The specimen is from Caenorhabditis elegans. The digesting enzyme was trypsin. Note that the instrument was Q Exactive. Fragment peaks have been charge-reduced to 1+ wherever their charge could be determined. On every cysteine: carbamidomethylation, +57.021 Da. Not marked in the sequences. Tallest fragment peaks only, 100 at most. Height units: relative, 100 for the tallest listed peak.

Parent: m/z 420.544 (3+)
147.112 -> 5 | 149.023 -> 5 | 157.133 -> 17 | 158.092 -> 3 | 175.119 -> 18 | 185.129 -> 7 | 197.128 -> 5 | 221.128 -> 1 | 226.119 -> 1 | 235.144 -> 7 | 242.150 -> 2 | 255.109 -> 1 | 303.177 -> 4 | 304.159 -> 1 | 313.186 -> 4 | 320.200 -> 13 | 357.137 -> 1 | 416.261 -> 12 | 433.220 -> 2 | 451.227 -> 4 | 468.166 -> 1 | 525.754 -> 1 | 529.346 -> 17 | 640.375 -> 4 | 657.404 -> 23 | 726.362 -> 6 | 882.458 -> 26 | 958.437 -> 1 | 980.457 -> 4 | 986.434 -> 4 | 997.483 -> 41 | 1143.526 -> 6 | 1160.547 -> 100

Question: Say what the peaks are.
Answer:
m/z 175.119: y1 +R
m/z 304.159: y2 +E
m/z 451.227: y3 +F
m/z 226.119: y3^2
m/z 726.362: y5 +FQ
m/z 882.458: y6 +R
m/z 997.483: y7 +D
m/z 1160.547: y8 +Y
m/z 158.092: y1-17
m/z 433.220: y3-18
m/z 980.457: y7-17
m/z 1143.526: y8-17
m/z 235.144: a2

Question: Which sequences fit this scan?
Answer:
1) VYDRFQFER - 99%

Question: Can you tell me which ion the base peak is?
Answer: The ion observed at m/z 1160.547 is y8. It represents the last 8 residues (YDRFQFER), charge 1+.

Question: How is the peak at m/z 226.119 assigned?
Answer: For m/z 226.119, the assignment is y3^2: the last 3 residues (FER), charge 2+.